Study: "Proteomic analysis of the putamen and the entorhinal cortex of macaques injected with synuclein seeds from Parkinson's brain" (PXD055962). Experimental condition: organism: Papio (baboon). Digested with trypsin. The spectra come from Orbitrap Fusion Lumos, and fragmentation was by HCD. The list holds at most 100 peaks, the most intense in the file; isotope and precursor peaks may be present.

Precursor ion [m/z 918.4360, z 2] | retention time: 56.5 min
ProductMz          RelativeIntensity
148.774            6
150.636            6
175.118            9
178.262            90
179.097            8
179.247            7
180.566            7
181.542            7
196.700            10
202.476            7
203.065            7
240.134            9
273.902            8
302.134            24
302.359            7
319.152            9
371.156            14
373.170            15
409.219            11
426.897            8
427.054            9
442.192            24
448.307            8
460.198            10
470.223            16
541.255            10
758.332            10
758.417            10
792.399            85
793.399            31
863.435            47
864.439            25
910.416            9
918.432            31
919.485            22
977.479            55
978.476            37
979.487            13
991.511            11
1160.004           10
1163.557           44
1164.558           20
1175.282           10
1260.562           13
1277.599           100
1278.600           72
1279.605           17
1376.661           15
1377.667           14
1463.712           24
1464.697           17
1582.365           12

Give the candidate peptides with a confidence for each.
{"SDVASVNWNAPSQAFSR": "99%"}

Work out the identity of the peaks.
y1 = 175.118; y3 = 409.219; y7 = 792.399; y8 = 863.435; y9 = 977.479; y10 = 1163.557; y11 = 1277.599; y12 = 1376.661; y13 = 1463.712; b2 = 203.065; b3 = 302.134; b4 = 373.170; b5 = 460.198; y11-NH3 = 1260.562; b5-H2O = 442.192; b6-H2O = 541.255; p(2+) = 918.432; y7 13C = 793.399; y8 13C = 864.439; y9 13C = 978.476; y9 13C2 = 979.487; y10 13C = 1164.558; y11 13C = 1278.600; y11 13C2 = 1279.605; y12 13C = 1377.667

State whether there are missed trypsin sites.
There are none.